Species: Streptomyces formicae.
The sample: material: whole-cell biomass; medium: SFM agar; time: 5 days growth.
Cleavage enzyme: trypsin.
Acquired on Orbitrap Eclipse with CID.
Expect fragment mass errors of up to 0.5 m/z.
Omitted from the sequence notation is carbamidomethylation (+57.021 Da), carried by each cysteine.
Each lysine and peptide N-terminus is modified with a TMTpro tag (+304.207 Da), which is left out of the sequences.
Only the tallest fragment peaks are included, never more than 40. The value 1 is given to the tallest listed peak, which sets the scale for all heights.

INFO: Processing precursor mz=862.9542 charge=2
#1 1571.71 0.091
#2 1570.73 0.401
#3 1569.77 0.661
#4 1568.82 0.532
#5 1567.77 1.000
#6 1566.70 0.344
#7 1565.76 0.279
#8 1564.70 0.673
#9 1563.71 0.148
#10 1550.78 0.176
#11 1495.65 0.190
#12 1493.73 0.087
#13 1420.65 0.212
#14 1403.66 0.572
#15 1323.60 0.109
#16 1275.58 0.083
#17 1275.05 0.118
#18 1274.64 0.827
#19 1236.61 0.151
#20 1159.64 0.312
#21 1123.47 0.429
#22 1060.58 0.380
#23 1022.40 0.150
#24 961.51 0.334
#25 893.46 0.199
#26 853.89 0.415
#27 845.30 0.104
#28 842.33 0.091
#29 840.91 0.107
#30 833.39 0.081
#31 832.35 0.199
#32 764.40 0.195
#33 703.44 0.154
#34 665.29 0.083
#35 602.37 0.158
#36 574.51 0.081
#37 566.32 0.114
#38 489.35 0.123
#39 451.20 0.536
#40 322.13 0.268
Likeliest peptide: PSLTEEVVDEFR (99%)
PTMs: only the fixed ones | Elemental formula: C70[13C]7H122N16[15N]2O26 | Mass error: -0.9 ppm | Matched intensity: 54% | Backbone bonds with an ion: 11 of 11 | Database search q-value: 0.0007 | Protein match: DNA-directed RNA polymerase subunit alpha (rpoA, A0A291QDG2) | Position in protein: 7-18 | Species: Streptomyces formicae
Identified fragments: 322.13 (y2); 451.20 (y3); 566.32 (y4); 665.29 (y5); 764.40 (y6); 893.46 (y7); 1022.40 (y8); 1123.47 (y9); 1236.61 (y10); 1323.60 (y11); 489.35 (b2); 602.37 (b3); 703.44 (b4); 832.35 (b5); 961.51 (b6); 1060.58 (b7); 1159.64 (b8); 1274.64 (b9); 1403.66 (b10); 1550.78 (b11); 574.51 (a3); 853.89 (parent-H2O++); 833.39 (b5 isotope)